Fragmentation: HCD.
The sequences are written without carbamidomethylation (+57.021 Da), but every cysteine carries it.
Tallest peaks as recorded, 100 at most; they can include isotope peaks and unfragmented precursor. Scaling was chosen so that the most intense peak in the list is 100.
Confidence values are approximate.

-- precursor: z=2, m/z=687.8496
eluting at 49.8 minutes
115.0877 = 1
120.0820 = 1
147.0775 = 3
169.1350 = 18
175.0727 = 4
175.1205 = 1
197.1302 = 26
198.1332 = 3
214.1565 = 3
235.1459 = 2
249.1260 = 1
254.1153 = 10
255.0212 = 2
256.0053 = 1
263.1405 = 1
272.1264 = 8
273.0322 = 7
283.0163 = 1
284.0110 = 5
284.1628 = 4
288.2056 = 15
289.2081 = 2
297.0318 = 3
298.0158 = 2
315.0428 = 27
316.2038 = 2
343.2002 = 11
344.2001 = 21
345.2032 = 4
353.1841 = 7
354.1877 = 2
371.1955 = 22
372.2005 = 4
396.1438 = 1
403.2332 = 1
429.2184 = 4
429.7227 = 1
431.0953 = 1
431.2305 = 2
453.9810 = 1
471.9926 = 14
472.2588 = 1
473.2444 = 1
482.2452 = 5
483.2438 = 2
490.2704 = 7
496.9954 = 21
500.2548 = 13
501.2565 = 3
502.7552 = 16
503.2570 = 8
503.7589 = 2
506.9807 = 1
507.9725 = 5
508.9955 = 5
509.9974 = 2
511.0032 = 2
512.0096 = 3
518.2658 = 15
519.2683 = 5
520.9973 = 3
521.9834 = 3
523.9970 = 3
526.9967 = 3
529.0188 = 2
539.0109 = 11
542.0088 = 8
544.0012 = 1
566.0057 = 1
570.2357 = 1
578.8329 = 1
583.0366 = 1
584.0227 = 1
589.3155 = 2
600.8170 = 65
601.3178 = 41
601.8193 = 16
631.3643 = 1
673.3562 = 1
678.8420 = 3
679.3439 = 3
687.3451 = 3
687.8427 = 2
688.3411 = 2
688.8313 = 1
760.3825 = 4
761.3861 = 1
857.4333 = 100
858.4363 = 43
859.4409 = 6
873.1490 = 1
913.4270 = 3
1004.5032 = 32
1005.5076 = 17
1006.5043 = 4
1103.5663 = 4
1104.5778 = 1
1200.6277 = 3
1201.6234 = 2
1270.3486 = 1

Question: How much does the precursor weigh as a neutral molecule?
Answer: 1373.685 Da, where the mass equals 2 times (m/z − 1.00728).

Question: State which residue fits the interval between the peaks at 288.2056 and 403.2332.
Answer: That is a gap of 115.0276, so it matches aspartate (D) (residue mass 115.0269).

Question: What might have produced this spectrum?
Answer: SSPVFPGNWDLR
Confidence: 99%

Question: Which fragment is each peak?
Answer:
* 120.0820 = Imm-F
* 147.0775 = a2
* 169.1350 = internal PV-CO
* 175.0727 = b2
* 175.1205 = y1
* 197.1302 = internal PV
* 198.1332 = internal PV iso1
* 254.1153 = b3-H2O
* 272.1264 = b3
* 284.1628 = internal SPV
* 288.2056 = y2
* 289.2081 = y2 iso1
* 343.2002 = a4
* 344.2001 = internal PVF
* 345.2032 = internal PVF iso1
* 353.1841 = b4-H2O
* 354.1877 = b4-H2O iso1
* 371.1955 = b4
* 372.2005 = b4 iso1
* 403.2332 = y3
* 429.2184 = y7 2+
* 429.7227 = y7 2+ iso1
* 431.2305 = internal SPVF
* 490.2704 = a5
* 500.2548 = b5-H2O
* 501.2565 = b5-H2O iso1
* 502.7552 = y8 2+
* 503.2570 = y8 2+ iso1
* 503.7589 = y8 2+ iso2
* 518.2658 = b5
* 519.2683 = b5 iso1
* 570.2357 = internal PGNWD
* 589.3155 = y4
* 600.8170 = y10 2+
* 601.3178 = y10 2+ iso1
* 601.8193 = y10 2+ iso2
* 678.8420 = parent-H2O 2+
* 679.3439 = parent-H2O 2+ iso1
* 760.3825 = y6
* 761.3861 = y6 iso1
* 857.4333 = y7
* 858.4363 = y7 iso1
* 859.4409 = y7 iso2
* 1004.5032 = y8
* 1005.5076 = y8 iso1
* 1006.5043 = y8 iso2
* 1103.5663 = y9
* 1104.5778 = y9 iso1
* 1200.6277 = y10
* 1201.6234 = y10 iso1

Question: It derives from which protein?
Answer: Interferon lambda-1 (IFNL1, Q8IU54), residues 69 to 80.

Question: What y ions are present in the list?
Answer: y1, y2, y3, y4, y6, y7, y8, y9 and y10.

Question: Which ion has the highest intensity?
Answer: m/z 857.4333 is identified as y7, representing the last 7 residues (PGNWDLR), charge 1+.

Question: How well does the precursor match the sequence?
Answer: With a calculated m/z of 687.8437, the error comes to +8.6 ppm.